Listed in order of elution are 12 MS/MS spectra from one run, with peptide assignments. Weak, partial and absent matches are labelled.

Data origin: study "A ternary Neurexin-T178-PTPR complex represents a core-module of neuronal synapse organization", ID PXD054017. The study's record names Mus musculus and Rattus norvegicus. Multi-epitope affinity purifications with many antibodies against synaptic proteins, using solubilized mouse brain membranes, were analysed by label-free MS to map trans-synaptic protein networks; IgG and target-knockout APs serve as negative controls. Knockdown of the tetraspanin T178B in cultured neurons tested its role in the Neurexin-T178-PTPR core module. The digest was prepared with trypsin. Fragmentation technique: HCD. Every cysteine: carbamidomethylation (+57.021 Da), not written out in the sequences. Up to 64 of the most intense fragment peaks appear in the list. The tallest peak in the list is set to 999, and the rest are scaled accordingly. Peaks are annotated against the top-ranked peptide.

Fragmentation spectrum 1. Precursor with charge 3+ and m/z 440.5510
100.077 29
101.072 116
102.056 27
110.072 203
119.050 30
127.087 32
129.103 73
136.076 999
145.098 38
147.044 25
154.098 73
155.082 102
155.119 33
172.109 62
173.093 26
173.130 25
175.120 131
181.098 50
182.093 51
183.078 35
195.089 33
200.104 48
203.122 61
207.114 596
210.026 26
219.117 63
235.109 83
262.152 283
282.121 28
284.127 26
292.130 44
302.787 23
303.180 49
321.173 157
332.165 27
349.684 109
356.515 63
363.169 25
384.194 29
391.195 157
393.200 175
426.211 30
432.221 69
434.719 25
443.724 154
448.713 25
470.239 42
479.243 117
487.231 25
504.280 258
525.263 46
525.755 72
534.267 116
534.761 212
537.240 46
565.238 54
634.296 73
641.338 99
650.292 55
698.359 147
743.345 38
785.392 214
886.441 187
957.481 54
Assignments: [(175.12, "y1 +R"), (262.15, "y2 +S"), (391.20, "y3 +E"), (504.28, "y4 +L"), (641.34, "y5 +H"), (321.17, "y5 2+"), (698.36, "y6 +G"), (349.68, "y6 2+"), (785.39, "y7 +S"), (393.20, "y7 2+"), (886.44, "y8 +T"), (443.72, "y8 2+"), (957.48, "y9 +A"), (479.24, "y9 2+"), (235.11, "b2 +AY"), (363.17, "b3 +Q"), (384.19, "y7-H2O 2+"), (434.72, "y8-H2O 2+"), (470.24, "y9-H2O 2+"), (534.27, "y10-H2O 2+"), (534.76, "y10-NH3 2+"), (207.11, "a2"), (145.10, "internal AT-CO"), (155.08, "internal AT-H2O"), (172.11, "internal QA-CO"), (173.09, "internal AT"), (195.09, "internal GH"), (200.10, "internal QA"), (282.12, "internal SGH"), (292.13, "internal YQ"), (101.07, "Imm-Q"), (102.06, "Imm-E"), (110.07, "Imm-H"), (136.08, "Imm-Y")]
Best hit: AYQATSGHLESR
Posterior probability: 0.99
Runners-up: none
Molecular formula: C55H86N18O20; Backbone bonds with an ion: 10 of 11; Precursor neutral mass: 1318.631 Da; Order not fixed by the main ion series: A1-Y2

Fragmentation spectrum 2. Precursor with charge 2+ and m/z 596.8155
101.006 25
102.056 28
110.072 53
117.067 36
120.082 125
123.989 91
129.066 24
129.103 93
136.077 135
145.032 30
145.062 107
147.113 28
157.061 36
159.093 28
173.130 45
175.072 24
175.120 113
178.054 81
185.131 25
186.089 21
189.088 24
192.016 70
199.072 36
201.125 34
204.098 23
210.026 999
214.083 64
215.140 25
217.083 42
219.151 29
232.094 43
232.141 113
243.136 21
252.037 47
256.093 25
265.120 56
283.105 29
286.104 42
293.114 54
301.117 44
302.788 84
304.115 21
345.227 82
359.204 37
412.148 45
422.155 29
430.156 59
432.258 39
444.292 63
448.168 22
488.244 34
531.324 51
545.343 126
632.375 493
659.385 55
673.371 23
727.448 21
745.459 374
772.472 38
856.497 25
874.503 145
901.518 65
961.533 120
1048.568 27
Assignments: [(175.12, "y1 +R"), (232.14, "y2 +G"), (345.23, "y3 +I"), (444.29, "y4 +V"), (545.34, "y5 +T"), (632.38, "y6 +S"), (745.46, "y7 +I"), (874.50, "y8 +E"), (961.53, "y9 +S"), (1048.57, "y10 +S"), (145.06, "b2 +SG"), (232.09, "b3 +S"), (448.17, "b5 +SE"), (727.45, "y7-H2O"), (856.50, "y8-H2O"), (214.08, "b3-H2O"), (301.12, "b4-H2O"), (430.16, "b5-H2O"), (117.07, "a2"), (204.10, "a3"), (157.06, "internal SS-H2O"), (173.13, "internal IS-CO"), (175.07, "internal SS"), (189.09, "internal ST"), (199.07, "internal SE-H2O"), (201.13, "internal IS"), (215.14, "internal EI-CO"), (217.08, "internal SE"), (243.14, "internal EI"), (286.10, "internal SSE-H2O"), (304.12, "internal SSE"), (102.06, "Imm-E")]
Best hit: SGSSEISTVIGR
Posterior probability: 0.50
Runners-up: SGSSELSTVIGR, 0.50
Precursor neutral mass: 1191.616 Da
Probably co-isolated: YEELQVTVGR, 2+, precursor 597.32. Ions: b2 293.11, b3 422.16, y4 432.26, y5 531.32, y6 659.39, y7 772.47, y8 901.52

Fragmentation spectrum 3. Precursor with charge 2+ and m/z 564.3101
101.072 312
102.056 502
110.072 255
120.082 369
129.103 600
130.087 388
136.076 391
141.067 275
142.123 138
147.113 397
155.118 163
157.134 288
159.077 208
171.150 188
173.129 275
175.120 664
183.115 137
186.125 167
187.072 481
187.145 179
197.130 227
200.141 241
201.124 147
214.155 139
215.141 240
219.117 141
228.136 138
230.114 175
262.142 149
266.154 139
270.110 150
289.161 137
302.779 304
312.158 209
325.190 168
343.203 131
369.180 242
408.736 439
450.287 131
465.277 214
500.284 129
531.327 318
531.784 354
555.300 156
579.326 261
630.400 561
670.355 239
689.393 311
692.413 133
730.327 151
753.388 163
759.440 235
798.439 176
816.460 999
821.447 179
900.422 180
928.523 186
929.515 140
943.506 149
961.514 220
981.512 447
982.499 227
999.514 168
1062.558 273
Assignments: [(147.11, "y1 +K"), (262.14, "y2 +D"), (531.33, "y4 +RL"), (630.40, "y5 +V"), (759.44, "y6 +E"), (816.46, "y7 +G"), (408.74, "y7 2+"), (465.28, "y8 2+ +L"), (312.16, "b3 +[-17.0265]-QSL"), (369.18, "b4 +G"), (753.39, "b7 +EVR"), (981.51, "b9 +LD"), (129.10, "y1-H2O"), (130.09, "y1-NH3"), (500.28, "y9-NH3 2+"), (555.30, "parent-H2O 2+"), (101.07, "Imm-Q"), (102.06, "Imm-E")]
Best hit: [-17.0265]-QSLGEVRLDK
Posterior probability: 0.99
Runners-up: none
Molecular formula: C48H82N14O17; Backbone bonds with an ion: 8 of 9; Precursor neutral mass: 1126.606 Da; Order not fixed by the main ion series: Q1-S2

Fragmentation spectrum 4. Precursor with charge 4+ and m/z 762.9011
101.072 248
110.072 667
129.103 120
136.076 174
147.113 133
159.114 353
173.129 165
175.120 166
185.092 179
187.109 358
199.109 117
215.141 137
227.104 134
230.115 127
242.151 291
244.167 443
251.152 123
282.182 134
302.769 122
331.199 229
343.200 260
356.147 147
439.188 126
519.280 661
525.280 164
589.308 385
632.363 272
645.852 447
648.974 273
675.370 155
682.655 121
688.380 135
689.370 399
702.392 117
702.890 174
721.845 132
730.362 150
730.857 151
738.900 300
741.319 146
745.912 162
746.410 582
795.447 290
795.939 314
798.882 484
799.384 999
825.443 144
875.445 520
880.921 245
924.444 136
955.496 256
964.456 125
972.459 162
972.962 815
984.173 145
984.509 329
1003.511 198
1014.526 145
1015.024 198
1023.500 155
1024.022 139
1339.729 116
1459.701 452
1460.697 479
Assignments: [(147.11, "y1 +K"), (244.17, "y2 +P"), (331.20, "y3 +S"), (519.28, "y5 +ST"), (632.36, "y6 +I"), (746.41, "y7 +N"), (875.45, "y8 +E"), (1003.51, "y9 +Q"), (1459.70, "y13"), (730.36, "y13 2+"), (187.11, "b2 +VS"), (1339.73, "b13"), (738.90, "b14 2+ +H"), (795.45, "b15 2+ +I"), (129.10, "y1-H2O"), (721.85, "y13-NH3 2+"), (282.18, "b3-H2O"), (1014.53, "b19-H2O 2+"), (1015.02, "b19-NH3 2+"), (159.11, "a2"), (356.15, "internal PEE"), (101.07, "Imm-Q"), (110.07, "Imm-H"), (1460.70, "y13 isotope")]
Best hit: VSIQSRPGSSQLVHIPEETQENISTSPK
Posterior probability: 0.90
Runners-up: none
Molecular formula: C129H214N38O47; Backbone bonds with an ion: 12 of 27; Precursor neutral mass: 3047.575 Da; Order not fixed by the main ion series: V1-S2, I3-V13, P16-T19, S24-T25

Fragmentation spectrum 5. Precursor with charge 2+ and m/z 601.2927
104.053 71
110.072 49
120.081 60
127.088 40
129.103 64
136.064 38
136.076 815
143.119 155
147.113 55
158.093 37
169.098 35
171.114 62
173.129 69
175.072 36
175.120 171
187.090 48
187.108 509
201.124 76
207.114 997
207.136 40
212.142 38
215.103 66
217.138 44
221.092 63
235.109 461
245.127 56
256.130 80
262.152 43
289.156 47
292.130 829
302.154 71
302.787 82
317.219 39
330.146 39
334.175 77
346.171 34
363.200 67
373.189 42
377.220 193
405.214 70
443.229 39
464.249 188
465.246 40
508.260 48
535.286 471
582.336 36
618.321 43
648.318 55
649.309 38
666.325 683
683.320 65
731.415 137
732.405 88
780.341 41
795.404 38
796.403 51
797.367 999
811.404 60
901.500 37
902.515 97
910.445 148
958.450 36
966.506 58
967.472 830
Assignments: [(175.12, "y1 +R"), (262.15, "y2 +S"), (363.20, "y3 +T"), (464.25, "y4 +T"), (535.29, "y5 +A"), (666.33, "y6 +M"), (797.37, "y7 +M"), (910.45, "y8 +L"), (967.47, "y9 +G"), (235.11, "b2 +AY"), (292.13, "b3 +G"), (405.21, "b4 +L"), (158.09, "y1-NH3"), (245.13, "y2-NH3"), (346.17, "y3-NH3"), (648.32, "y6-H2O"), (780.34, "y7-NH3"), (207.11, "a2"), (377.22, "a4"), (143.12, "internal GL-CO"), (171.11, "internal GL"), (221.09, "internal YG"), (302.15, "internal GLM"), (334.18, "internal YGL"), (104.05, "Imm-M"), (136.08, "Imm-Y")]
Best hit: AYGLMMATTSR
Posterior probability: 0.99
Runners-up: none
Molecular formula: C50H84N14O16S2; Backbone bonds with an ion: 9 of 10; Precursor neutral mass: 1200.571 Da; Order not fixed by the main ion series: A1-Y2

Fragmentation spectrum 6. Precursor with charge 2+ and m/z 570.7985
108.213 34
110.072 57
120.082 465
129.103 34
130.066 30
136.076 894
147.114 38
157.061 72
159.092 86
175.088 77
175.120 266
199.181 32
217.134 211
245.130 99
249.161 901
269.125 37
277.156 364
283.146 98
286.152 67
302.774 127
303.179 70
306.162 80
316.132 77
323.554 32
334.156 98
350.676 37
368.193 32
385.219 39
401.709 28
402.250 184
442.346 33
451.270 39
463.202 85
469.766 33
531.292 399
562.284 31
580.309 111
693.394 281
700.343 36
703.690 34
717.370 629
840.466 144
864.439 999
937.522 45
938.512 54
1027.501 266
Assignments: [(175.12, "y1 +R"), (303.18, "y2 +Q"), (402.25, "y3 +V"), (531.29, "y4 +E"), (717.37, "y5 +W"), (864.44, "y6 +F"), (1027.50, "y7 +Y"), (277.16, "b2 +IY"), (286.15, "y2-NH3"), (385.22, "y3-NH3"), (700.34, "y5-NH3"), (350.68, "y5-NH3 2+"), (249.16, "a2"), (562.28, "parent-NH3 2+"), (306.16, "internal FW-CO"), (316.13, "internal WE"), (334.16, "internal FW"), (463.20, "internal FWE"), (120.08, "Imm-F"), (136.08, "Imm-Y"), (159.09, "Imm-W")]
Best hit: IYFWEVQR
Posterior probability: 0.99
Runners-up: none
Molecular formula: C56H77N13O13; Backbone bonds with an ion: 7 of 7; Precursor neutral mass: 1139.582 Da; Order not fixed by the main ion series: none

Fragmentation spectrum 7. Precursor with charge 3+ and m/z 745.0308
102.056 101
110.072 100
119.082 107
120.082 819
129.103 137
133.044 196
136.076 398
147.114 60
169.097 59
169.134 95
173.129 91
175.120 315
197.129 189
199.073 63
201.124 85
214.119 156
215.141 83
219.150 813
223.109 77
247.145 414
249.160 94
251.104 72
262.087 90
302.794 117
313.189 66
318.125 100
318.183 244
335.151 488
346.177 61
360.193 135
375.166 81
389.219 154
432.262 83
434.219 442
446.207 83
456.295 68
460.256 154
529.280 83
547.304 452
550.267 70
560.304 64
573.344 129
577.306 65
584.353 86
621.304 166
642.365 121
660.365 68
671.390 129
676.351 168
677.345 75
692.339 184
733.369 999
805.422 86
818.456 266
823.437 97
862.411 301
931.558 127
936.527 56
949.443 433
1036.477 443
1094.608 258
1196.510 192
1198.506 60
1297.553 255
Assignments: [(175.12, "y1 +R"), (335.15, "y2 +C"), (434.22, "y3 +V"), (547.30, "y4 +L"), (676.35, "y5 +E"), (733.37, "y6 +G"), (862.41, "y7 +E"), (949.44, "y8 +S"), (1036.48, "y9 +S"), (1196.51, "y10 +C"), (1297.55, "y11 +T"), (247.15, "b2 +FV"), (318.18, "b3 +A"), (389.22, "b4 +A"), (460.26, "b5 +A"), (573.34, "b6 +L"), (823.44, "b8 +SY"), (936.53, "b9 +I"), (318.13, "y2-NH3"), (642.37, "b7-H2O"), (805.42, "b8-H2O"), (219.15, "a2"), (432.26, "a5"), (197.13, "internal IT-H2O"), (214.12, "internal AAA"), (215.14, "internal IT"), (223.11, "internal SY-CO"), (251.10, "internal SY"), (262.09, "internal TC"), (313.19, "internal VAAA"), (102.06, "Imm-E"), (120.08, "Imm-F"), (133.04, "Imm-C(cam)"), (136.08, "Imm-Y")]
Best hit: FVAAALSYITCSSEGELVCR
Posterior probability: 0.99
Runners-up: none
Molecular formula: C96H153N25O32S2; Backbone bonds with an ion: 17 of 19; Precursor neutral mass: 2232.071 Da; Order not fixed by the main ion series: F1-V2, S7-Y8
Probably co-isolated: SLPVYIFSGAPLAR, 2+, precursor 745.93. Ions: b2 201.12, y4 456.30, y6 584.35, y7 671.39, y8 818.46, y10 1094.61

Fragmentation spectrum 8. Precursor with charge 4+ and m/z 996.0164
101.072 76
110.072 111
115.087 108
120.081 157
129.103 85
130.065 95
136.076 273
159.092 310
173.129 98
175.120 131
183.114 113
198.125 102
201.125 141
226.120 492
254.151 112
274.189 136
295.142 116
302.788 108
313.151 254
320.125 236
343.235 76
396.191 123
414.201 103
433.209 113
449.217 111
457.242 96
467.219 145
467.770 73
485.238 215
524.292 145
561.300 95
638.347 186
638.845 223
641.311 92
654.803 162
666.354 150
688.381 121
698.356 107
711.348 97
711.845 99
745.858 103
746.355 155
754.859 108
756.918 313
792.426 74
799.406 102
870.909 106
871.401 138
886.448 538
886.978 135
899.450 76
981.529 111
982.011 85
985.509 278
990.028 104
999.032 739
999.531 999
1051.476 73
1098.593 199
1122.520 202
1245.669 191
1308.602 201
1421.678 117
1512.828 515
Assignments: [(175.12, "y1 +R"), (274.19, "y2 +V"), (561.30, "y5 +TGE"), (698.36, "y6 +H"), (799.41, "y7 +T"), (886.45, "y8 +S"), (985.51, "y9 +V"), (1098.59, "y10 +L"), (1245.67, "y11 +F"), (1512.83, "y14 +PGL"), (756.92, "y14 2+"), (792.43, "y15 2+ +A"), (999.03, "y19 2+"), (666.35, "y19 3+"), (201.13, "b2 +VT"), (1051.48, "b11"), (1122.52, "b12 +A"), (1308.60, "b13 +W"), (654.80, "b13 2+"), (1421.68, "b14 +L"), (711.35, "b14 2+"), (754.86, "b15 2+ +S"), (990.03, "y19-H2O 2+"), (183.11, "b2-H2O"), (254.15, "b3-H2O"), (745.86, "b15-H2O 2+"), (746.36, "b15-NH3 2+"), (870.91, "b17-H2O 2+"), (871.40, "b17-NH3 2+"), (173.13, "a2"), (198.13, "internal PQ-CO"), (226.12, "internal PQ"), (295.14, "internal PQS-H2O"), (313.15, "internal PQS"), (414.20, "internal PQST"), (485.24, "internal PQSTA"), (101.07, "Imm-Q"), (110.07, "Imm-H"), (120.08, "Imm-F"), (136.08, "Imm-Y"), (159.09, "Imm-W"), (711.85, "b14 2+ isotope"), (999.53, "y19 2+ isotope")]
Best hit: VTAVDADAGHNAWLSYSLLPQSTAPGLFLVSTHTGEVR
Posterior probability: 0.90
Runners-up: none
Molecular formula: C178H274N48O56; Backbone bonds with an ion: 18 of 37; Precursor neutral mass: 3980.036 Da; Order not fixed by the main ion series: V1-T2, A3-N11, Y16-L19, P20-T23, P25-L27, T34-E36

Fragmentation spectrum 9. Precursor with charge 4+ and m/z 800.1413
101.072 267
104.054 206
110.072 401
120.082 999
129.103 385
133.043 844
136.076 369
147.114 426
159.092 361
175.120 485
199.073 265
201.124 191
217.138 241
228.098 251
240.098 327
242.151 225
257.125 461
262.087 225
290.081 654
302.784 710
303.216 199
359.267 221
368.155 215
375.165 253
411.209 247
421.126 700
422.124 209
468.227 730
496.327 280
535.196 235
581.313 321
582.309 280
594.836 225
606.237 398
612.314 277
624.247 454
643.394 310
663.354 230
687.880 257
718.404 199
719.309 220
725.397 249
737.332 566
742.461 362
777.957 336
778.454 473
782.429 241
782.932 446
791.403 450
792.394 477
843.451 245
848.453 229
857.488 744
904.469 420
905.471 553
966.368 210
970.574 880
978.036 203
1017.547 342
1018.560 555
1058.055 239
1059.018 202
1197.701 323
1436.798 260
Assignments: [(147.11, "y1 +K"), (359.27, "y3 +IV"), (496.33, "y4 +H"), (643.39, "y5 +F"), (742.46, "y6 +V"), (857.49, "y7 +D"), (970.57, "y8 +I"), (1197.70, "y10 +NI"), (978.04, "y16 2+"), (1058.06, "y17 2+ +C"), (624.25, "b6"), (737.33, "b7 +I"), (129.10, "y1-H2O"), (1436.80, "y12-NH3"), (718.40, "y12-H2O 2+"), (782.43, "y13-H2O 2+"), (782.93, "y13-NH3 2+"), (228.10, "b3-H2O"), (375.17, "b4-H2O"), (535.20, "b5-H2O"), (606.24, "b6-H2O"), (101.07, "Imm-Q"), (104.05, "Imm-M"), (110.07, "Imm-H"), (120.08, "Imm-F"), (133.04, "Imm-C(cam)")]
Best hit: SGTFCAICSVCEMIQQQNIIDVFHIVK
Posterior probability: 0.90
Runners-up: none
Molecular formula: C138H221N37O42S4; Backbone bonds with an ion: 12 of 26; Precursor neutral mass: 3196.536 Da; Order not fixed by the main ion series: S1-A6, C8-V10, E12-Q17, N18-I19, I25-V26

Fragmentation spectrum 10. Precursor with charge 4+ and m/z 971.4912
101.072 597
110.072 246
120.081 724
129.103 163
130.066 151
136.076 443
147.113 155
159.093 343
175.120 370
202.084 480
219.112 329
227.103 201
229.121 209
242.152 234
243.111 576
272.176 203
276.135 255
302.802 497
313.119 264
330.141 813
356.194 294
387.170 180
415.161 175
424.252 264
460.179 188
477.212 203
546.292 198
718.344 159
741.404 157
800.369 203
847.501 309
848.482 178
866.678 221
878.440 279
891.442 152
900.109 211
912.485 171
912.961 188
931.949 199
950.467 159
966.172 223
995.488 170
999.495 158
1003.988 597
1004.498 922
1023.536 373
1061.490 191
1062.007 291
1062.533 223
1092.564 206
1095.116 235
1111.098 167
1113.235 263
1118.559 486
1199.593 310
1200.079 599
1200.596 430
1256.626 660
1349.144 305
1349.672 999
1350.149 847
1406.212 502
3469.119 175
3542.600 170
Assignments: [(175.12, "y1 +R"), (847.50, "y7"), (424.25, "y7 2+"), (546.29, "y9 2+ +ED"), (878.44, "y15 2+"), (1003.99, "y17 2+ +HN"), (1061.49, "y18 2+ +D"), (1199.59, "y20 2+ +YL"), (1349.14, "y22 2+ +WL"), (202.08, "b2 +SN"), (330.14, "b3 +Q"), (477.21, "b4 +F"), (718.34, "b7 +AGL"), (995.49, "y17-NH3 2+"), (313.12, "b3-NH3"), (460.18, "b4-NH3"), (242.15, "internal AGL"), (276.14, "internal FAG"), (356.19, "internal LNQ"), (101.07, "Imm-Q"), (110.07, "Imm-H"), (120.08, "Imm-F"), (136.08, "Imm-Y"), (159.09, "Imm-W"), (1004.50, "y17 2+ isotope")]
Best hit: SNQFAGLNQLIWLYLDHNYISSVDEDAFQGIRR
Posterior probability: 0.90
Runners-up: none
Molecular formula: C175H260N48O53; Backbone bonds with an ion: 12 of 32; Precursor neutral mass: 3881.936 Da; Order not fixed by the main ion series: S1-N2, A5-L7, N8-I11, W12-L13, Y14-L15, H17-N18, Y19-D24, E25-D26, A27-R32

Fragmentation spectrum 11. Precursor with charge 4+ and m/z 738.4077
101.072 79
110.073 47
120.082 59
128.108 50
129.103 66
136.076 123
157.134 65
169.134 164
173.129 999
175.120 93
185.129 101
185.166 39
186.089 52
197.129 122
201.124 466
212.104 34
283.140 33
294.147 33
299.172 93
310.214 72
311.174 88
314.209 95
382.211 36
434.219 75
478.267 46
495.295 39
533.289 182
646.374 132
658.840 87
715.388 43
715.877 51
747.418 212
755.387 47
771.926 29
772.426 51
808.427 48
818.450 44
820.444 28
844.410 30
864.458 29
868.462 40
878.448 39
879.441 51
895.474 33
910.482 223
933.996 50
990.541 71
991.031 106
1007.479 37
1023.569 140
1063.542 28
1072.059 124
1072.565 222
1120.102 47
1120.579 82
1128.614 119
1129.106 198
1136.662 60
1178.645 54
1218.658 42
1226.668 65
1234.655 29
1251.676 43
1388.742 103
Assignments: [(175.12, "y1 +R"), (434.22, "y3 +QM"), (533.29, "y4 +V"), (646.37, "y5 +I"), (747.42, "y6 +T"), (910.48, "y7 +Y"), (1023.57, "y8 +L"), (1136.66, "y9 +I"), (1251.68, "y10 +D"), (1388.74, "y11 +H"), (934.00, "y15 2+"), (990.54, "y16 2+ +L"), (1072.06, "y17 2+ +Y"), (1128.61, "y18 2+ +L"), (1226.67, "y20 2+ +PV"), (201.12, "b2 +TV"), (314.21, "b3 +I"), (1234.66, "y10-NH3"), (868.46, "y14-NH3 2+"), (1063.54, "y17-NH3 2+"), (1120.10, "y18-NH3 2+"), (173.13, "a2"), (157.13, "internal IA-CO"), (169.13, "internal PV-CO"), (185.13, "internal IA"), (186.09, "internal AN"), (197.13, "internal PV"), (212.10, "internal NP"), (283.14, "internal ANP"), (299.17, "internal IAN"), (310.21, "internal PVL"), (311.17, "internal NPV"), (382.21, "internal ANPV"), (101.07, "Imm-Q"), (110.07, "Imm-H"), (136.08, "Imm-Y"), (1072.57, "y17 2+ isotope"), (1129.11, "y18 2+ isotope")]
Best hit: TVIANPVLYLNNHIHDILYTIVQMR
Posterior probability: 0.99
Runners-up: none
Molecular formula: C135H216N36O36S; Backbone bonds with an ion: 17 of 24; Precursor neutral mass: 2949.602 Da; Order not fixed by the main ion series: T1-V2, A4-N5, P6-V7, N11-I14, Q23-M24

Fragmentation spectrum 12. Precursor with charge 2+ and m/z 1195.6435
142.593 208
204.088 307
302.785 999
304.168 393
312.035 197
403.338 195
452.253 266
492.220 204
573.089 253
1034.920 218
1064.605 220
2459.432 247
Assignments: [(1064.61, "y10"), (304.17, "b3 +FGV")]
Best hit: FGVIYYDINQIITTAVMTLSK
Posterior probability: 0.60
Runners-up: anything else, 0.40
Precursor neutral mass: 2389.272 Da